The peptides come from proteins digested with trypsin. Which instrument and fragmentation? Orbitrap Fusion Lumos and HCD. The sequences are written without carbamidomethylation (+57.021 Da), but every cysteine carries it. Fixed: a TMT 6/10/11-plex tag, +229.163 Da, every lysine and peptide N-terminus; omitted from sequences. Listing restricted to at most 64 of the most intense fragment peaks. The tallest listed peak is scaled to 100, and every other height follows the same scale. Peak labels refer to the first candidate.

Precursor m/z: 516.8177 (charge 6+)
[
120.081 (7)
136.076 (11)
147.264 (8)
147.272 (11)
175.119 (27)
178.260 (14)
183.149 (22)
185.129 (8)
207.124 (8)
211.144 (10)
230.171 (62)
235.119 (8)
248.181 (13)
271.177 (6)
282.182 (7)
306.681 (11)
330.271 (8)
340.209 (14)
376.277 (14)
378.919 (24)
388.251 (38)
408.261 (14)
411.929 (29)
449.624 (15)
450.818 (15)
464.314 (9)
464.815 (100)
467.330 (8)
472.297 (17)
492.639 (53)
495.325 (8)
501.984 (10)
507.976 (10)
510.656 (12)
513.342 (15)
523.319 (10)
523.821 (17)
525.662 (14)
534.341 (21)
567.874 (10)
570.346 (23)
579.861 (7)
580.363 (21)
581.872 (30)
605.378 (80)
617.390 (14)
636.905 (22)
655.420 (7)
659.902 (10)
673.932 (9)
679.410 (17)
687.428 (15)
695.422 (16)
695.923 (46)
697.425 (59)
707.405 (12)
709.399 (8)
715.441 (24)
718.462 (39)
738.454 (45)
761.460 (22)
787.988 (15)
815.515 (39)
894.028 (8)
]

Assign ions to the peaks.
464.815 b4++; 605.378 y5; 230.171 cleaved tag; 492.639 b9+++; 738.454 b9++; 718.462 y6; 815.515 y7; 388.251 b6+++; 581.872 b6++; 411.929 b7+++; 175.119 y1; 715.441 b13+++; 570.346 int(PDK); 761.460 y11++; 183.149 int(PL-CO); 534.341 y4; 472.297 b2; 787.988 b10++; 513.342 b5++; 449.624 b8+++; 617.390 b7++; 525.662 b10+++; 408.261 y7++; 707.405 int(PDKH); 211.144 int(PL); 507.976 y11+++; 673.932 b8++; 467.330 int(KH-CO); 495.325 int(KH); 235.119 int(PH); 207.124 int(PH-CO); 894.028 b12++; 185.129 int(AL); 655.420 y9++; 282.182 int(PLA); 120.081 imm(F); 271.177 y2-NH3

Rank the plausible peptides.
LEVKPHALEVPDKHPLAFVIR
ID confidence: very strong
Lower-ranked matches: nothing close

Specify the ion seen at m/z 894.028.
mz=894.028; ion=b12++; description=the first 12 residues (LEVKPHALEVPD), charge 2+